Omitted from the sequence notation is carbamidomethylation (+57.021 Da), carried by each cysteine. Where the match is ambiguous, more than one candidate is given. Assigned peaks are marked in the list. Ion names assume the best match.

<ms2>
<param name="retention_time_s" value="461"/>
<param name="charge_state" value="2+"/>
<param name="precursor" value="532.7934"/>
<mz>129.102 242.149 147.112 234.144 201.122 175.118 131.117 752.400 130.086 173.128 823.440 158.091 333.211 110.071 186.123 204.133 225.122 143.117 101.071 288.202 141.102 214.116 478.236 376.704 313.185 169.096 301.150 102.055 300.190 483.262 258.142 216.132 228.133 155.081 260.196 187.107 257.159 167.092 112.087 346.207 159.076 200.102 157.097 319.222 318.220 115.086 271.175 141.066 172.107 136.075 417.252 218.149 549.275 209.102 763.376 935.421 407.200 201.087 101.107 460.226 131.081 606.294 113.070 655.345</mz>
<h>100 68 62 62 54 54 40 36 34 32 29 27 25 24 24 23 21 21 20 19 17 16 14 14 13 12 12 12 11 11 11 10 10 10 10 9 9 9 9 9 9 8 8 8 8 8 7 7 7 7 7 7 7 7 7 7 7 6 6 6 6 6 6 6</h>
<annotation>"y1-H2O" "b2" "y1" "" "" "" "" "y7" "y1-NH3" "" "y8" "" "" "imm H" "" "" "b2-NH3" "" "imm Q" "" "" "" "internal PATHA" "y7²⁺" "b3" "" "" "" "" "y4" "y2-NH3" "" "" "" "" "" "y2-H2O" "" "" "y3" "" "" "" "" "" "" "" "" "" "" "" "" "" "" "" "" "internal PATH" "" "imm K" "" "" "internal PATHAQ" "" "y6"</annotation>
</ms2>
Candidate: IQAPATHAQK
Assignment confidence: confident, 99%
Lower-ranked matches: nothing close
Formula: C46H77N15O14
Calculated mass: 1063.5774 Da
Mass error: -4.9 ppm
Share of listed intensity explained: 43%
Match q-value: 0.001
Precursor neutral mass: 1063.572 Da
Order not fixed by the main ion series: I1-Q2, A5-T6, A8-Q9

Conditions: The peptides come from proteins digested with trypsin. Fragment spectra were generated by HCD and measured on Q Exactive HF.